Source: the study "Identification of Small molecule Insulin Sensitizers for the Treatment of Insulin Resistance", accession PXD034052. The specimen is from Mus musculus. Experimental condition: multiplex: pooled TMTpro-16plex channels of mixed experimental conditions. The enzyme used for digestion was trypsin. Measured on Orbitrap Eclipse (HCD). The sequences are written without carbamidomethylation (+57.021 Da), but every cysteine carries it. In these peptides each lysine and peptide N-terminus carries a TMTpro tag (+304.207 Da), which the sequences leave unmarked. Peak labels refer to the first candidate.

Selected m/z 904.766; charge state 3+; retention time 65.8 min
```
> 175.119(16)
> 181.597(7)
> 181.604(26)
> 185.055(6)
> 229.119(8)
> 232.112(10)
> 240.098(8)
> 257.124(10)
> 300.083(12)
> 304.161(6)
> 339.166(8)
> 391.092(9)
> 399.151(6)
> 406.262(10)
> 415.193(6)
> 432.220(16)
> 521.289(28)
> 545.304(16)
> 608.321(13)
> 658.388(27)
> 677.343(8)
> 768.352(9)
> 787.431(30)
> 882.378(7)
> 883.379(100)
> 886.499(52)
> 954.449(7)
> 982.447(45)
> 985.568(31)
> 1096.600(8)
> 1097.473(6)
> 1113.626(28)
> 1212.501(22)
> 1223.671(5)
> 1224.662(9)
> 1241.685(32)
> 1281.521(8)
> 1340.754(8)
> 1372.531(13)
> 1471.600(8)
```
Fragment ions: 883.379: b5, 886.499: y7, 982.447: b6, 1241.685: y10, 985.568: y8, 787.431: y6, 521.289: b2, 1113.626: y9, 658.388: y5, 1212.501: b8, 175.119: y1, 545.304: y4, 432.220: y3, 608.321: b3, 1372.531: b9, 257.124: int. QQ, 406.262: b1, 391.092: int. N(+0.98)DC, 768.352: b4, 1224.662: y10-NH3, 1471.600: b10, 1340.754: y11, 1096.600: y9-NH3, 229.119: int. VE, 954.449: a6, 304.161: y2, 1097.473: b7, 415.193: y3-NH3, 1223.671: y10-H2O
Potential peptides: {"TDSCDVN(+0.98)DCVQQVVELLQER": 0.99}
Modifications: deamidation on N7
Chemical formula: C104[13C]7H183N29[15N]2O43S2
Calculated mass: 2711.2703 Da
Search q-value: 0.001
From protein: Bifunctional 3'-phosphoadenosine 5'-phosphosulfate synthase 1 (Papss1, Q60967)
Position in protein: 204-223
Taxon: Mus musculus